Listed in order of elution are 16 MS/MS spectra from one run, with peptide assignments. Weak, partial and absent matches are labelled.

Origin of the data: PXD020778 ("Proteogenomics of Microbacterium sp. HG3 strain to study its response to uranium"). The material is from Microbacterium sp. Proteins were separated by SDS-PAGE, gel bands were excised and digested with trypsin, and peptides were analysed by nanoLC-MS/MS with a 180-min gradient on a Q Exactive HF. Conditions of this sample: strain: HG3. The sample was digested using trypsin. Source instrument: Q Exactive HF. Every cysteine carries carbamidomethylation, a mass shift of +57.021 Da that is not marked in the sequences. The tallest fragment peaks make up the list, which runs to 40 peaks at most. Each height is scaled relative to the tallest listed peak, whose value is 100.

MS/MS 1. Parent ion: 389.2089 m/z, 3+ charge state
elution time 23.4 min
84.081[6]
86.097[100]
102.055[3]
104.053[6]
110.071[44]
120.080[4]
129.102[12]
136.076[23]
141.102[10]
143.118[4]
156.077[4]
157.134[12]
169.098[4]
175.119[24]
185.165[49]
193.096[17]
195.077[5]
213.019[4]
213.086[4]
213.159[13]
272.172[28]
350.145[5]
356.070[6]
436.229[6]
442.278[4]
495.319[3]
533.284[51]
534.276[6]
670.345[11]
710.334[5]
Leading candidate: VIAPDHPGFGR (prob. 0.99)
Ions assigned:
  86.097 Imm-L/I
  110.071 Imm-H
  120.080 Imm-F
  141.102 internal AP-CO
  169.098 internal AP
  175.119 y1
  185.165 a2
  213.086 internal PD
  213.159 b2
  350.145 internal PDH
  436.229 y4
  533.284 y5
  670.345 y6

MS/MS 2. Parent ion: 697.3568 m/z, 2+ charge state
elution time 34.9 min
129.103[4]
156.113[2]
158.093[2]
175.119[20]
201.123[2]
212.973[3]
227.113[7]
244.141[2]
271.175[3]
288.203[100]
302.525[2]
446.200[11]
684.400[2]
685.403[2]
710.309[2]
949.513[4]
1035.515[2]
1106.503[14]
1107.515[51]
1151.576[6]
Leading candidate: SRSDTYPAIDIR (prob. 0.90)
Ions assigned:
  158.093 y1-NH3
  175.119 y1
  227.113 b2-NH3
  244.141 b2
  271.175 y2-NH3
  288.203 y2
  446.200 b4
  684.400 y6
  710.309 b6
  1106.503 b10

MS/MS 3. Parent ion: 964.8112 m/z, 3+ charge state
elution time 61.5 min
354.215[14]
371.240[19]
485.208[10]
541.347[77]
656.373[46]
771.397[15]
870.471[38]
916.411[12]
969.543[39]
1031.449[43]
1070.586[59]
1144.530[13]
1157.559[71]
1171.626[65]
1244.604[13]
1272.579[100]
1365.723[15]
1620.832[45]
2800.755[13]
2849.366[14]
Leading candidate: DPAERDFAELQPGTGHTTVVDDVAPVR (prob. 0.90)
Ions assigned:
  354.215 y3-NH3
  371.240 y3
  541.347 y5
  656.373 y6
  771.397 y7
  870.471 y8
  969.543 y9
  1031.449 b9
  1070.586 y10
  1144.530 b10
  1171.626 y11
  1272.579 b11
  1365.723 y13
  1620.832 y16

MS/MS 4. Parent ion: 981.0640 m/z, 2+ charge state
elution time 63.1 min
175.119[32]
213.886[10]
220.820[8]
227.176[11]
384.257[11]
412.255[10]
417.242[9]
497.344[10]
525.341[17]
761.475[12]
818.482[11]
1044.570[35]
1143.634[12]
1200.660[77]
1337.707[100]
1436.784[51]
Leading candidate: LLAAGVVHGVTTNPTILER (prob. 0.90)
Ions assigned:
  175.119 y1
  227.176 b2
  417.242 y3
  497.344 a6
  525.341 b6
  761.475 b8
  818.482 b9
  1044.570 y9
  1143.634 y10
  1200.660 y11
  1337.707 y12
  1436.784 y13

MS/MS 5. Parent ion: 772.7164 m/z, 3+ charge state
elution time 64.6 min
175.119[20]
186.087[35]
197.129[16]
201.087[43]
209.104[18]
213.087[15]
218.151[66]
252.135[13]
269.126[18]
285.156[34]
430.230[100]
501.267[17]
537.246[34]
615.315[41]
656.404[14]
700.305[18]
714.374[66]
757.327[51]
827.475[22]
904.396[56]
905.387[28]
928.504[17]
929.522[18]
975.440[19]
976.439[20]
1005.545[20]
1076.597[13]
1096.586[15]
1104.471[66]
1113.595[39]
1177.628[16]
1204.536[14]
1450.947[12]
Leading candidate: HAEQAYGFAEVGQTIVNAPDAK (prob. 0.99)
Ions assigned:
  186.087 internal GQ
  201.087 internal AE
  209.104 b2
  213.087 internal PD
  218.151 y2
  269.126 b5^2+
  285.156 internal VGQ
  430.230 y4
  501.267 y5
  537.246 b5
  615.315 y6
  700.305 b6
  714.374 y7
  757.327 b7
  827.475 y8
  904.396 b8
  928.504 y9
  975.440 b9
  976.439 b9 isotope
  1104.471 b10
  1113.595 y11

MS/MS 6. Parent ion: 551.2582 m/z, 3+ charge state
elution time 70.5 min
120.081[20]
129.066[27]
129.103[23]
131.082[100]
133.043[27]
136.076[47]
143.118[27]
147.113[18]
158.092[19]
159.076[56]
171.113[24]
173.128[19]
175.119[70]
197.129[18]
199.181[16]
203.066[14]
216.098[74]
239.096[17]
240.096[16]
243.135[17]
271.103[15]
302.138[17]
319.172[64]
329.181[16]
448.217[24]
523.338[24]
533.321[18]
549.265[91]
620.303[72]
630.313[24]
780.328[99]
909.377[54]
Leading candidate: SAGLSDVLECATEGSR (prob. 0.99)
Ions assigned:
  129.066 internal AG
  131.082 a2
  133.043 Imm-C(cam)
  143.118 internal GL-CO
  158.092 y1-NH3
  159.076 b2
  171.113 internal GL
  175.119 y1
  203.066 internal SD
  216.098 b3
  243.135 internal LE
  302.138 y6-NH3^2+
  319.172 y3
  329.181 b4
  448.217 y4
  549.265 y5
  620.303 y6
  630.313 b7
  780.328 y7
  909.377 y8

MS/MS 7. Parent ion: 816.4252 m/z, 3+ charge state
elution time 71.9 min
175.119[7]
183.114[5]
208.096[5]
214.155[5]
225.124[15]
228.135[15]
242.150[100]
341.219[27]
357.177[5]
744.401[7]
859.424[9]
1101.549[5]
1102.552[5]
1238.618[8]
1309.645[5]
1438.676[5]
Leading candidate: LQVLDQVGGVEAHEIDAAEVAQR (prob. 0.90)
Ions assigned:
  175.119 y1
  214.155 a2
  225.124 b2-NH3
  228.135 internal QV
  242.150 b2
  341.219 b3
  357.177 internal LDQ
  744.401 y7
  859.424 y8
  1101.549 y10
  1102.552 y10 isotope
  1238.618 y11
  1309.645 y12
  1438.676 y13

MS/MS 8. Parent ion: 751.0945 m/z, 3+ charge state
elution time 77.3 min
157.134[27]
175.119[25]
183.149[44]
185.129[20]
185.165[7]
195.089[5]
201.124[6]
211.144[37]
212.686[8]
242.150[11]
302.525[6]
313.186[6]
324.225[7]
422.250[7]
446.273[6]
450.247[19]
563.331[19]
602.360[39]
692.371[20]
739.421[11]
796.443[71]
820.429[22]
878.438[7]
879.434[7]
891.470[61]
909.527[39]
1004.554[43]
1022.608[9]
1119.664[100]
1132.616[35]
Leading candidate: ALGAHLEQALQPLIGHGVTAVR (prob. 0.99)
Ions assigned:
  157.134 a2
  175.119 y1
  183.149 internal PL-CO
  185.129 b2
  195.089 internal GH
  201.124 internal VT
  211.144 internal PL
  242.150 b3
  313.186 b4
  422.250 a5
  446.273 y4
  450.247 b5
  563.331 b6
  602.360 y6
  692.371 b7
  739.421 y7
  796.443 y8
  820.429 b8
  891.470 b9
  909.527 y9
  1004.554 b10
  1022.608 y10
  1119.664 y11
  1132.616 b11

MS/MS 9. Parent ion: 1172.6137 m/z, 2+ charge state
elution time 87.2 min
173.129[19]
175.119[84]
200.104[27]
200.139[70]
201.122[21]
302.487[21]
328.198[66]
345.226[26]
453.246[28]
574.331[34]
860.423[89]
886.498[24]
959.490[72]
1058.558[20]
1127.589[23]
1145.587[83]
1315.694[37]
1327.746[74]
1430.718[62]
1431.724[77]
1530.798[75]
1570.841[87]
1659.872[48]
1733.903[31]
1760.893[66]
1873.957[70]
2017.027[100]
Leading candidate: AKQPGEYGADSIQILEGLEAVR (prob. 0.90)
Ions assigned:
  175.119 y1
  200.139 b2
  328.198 b3
  345.226 y3
  886.498 y8
  1327.746 y12
  1570.841 y15
  1733.903 y16
  2017.027 y19
Probably co-isolated: TVAQALTEVDGLSVVGGGDSAAAVR, charge 2, m/z 1172.11; its peaks: b2 201.122, y6 574.331, y10 860.423, y11 959.490, y12 1058.558, y13 1145.587, y15 1315.694, y16 1430.718

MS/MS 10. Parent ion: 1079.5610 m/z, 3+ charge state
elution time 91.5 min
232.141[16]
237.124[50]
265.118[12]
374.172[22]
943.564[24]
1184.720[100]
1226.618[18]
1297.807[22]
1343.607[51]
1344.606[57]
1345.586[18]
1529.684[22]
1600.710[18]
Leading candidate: TYEPFEHLTIDTPEEHLGAITQLLANRK (prob. 0.60)
Ions assigned:
  237.124 a2
  265.118 b2
  374.172 internal EPF
  943.564 y8
  1184.720 y11
  1297.807 y12

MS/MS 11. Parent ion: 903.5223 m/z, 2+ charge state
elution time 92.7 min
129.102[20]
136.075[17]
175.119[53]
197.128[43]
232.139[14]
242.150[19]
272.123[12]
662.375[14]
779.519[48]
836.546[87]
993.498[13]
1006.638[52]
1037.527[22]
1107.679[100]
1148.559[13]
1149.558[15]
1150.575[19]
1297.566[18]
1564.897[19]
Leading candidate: IQTENLTGLGPPAILLR (prob. 0.90)
Ions assigned:
  175.119 y1
  242.150 b2
  779.519 y7
  836.546 y8
  1006.638 y10
  1107.679 y11
  1564.897 y15

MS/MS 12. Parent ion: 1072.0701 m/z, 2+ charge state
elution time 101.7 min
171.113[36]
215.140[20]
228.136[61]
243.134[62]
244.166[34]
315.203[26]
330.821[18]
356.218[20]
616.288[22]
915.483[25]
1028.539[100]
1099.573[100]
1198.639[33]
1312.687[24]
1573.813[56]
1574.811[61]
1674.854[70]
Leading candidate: ELIITGGFNVAPTEVENALR (prob. 0.90)
Ions assigned:
  171.113 internal VA
  215.140 a2
  243.134 b2
  356.218 b3
  1028.539 y9
  1099.573 y10
  1198.639 y11
  1312.687 y12
  1573.813 y15
  1574.811 y15 isotope
  1674.854 y16

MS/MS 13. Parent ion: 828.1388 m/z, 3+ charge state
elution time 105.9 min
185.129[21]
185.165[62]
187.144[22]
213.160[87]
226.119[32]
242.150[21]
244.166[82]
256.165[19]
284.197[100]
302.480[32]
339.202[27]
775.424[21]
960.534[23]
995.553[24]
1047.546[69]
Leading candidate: LVALAGTGSPQILTLSANSLAM(ox)LPK (prob. 0.90)
Ions assigned:
  185.129 internal AL
  185.165 a2
  213.160 b2
  226.119 internal PQ
  242.150 internal QI
  244.166 y2
  256.165 internal ALA
  284.197 b3
  339.202 internal PQI
  995.553 b11
  1047.546 y10

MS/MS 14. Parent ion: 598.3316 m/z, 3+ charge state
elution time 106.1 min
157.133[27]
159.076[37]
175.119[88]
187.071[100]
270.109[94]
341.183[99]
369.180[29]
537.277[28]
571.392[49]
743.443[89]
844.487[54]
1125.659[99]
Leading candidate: DALPDGVPALTGDVLAIR (prob. 0.90)
Ions assigned:
  159.076 a2
  175.119 y1
  187.071 b2
  270.109 internal PDG
  369.180 internal PDGV
  571.392 y5
  743.443 y7
  844.487 y8
  1125.659 y11

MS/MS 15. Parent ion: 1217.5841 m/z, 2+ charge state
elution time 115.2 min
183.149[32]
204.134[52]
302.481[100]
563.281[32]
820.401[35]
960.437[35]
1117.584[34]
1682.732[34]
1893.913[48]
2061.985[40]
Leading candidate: GQTSPAPIYEGEDGVIAWMLDGK (prob. 0.60)
Ions assigned:
  204.134 y2
  563.281 y5
  820.401 y7

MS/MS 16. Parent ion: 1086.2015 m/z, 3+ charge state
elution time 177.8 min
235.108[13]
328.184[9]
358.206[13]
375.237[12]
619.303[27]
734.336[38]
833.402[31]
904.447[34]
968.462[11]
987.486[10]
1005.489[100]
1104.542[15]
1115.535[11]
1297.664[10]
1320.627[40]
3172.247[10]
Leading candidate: VLDPDNNSLFLSFVDFIDTVTAVDEDTVR (prob. 0.90)
Ions assigned:
  235.108 internal SF
  328.184 b3
  358.206 y3-NH3
  375.237 y3
  619.303 y5
  734.336 y6
  833.402 y7
  904.447 y8
  968.462 b9
  987.486 y9-H2O
  1005.489 y9
  1104.542 y10
  1115.535 b10
  1297.664 b12-H2O
  1320.627 y12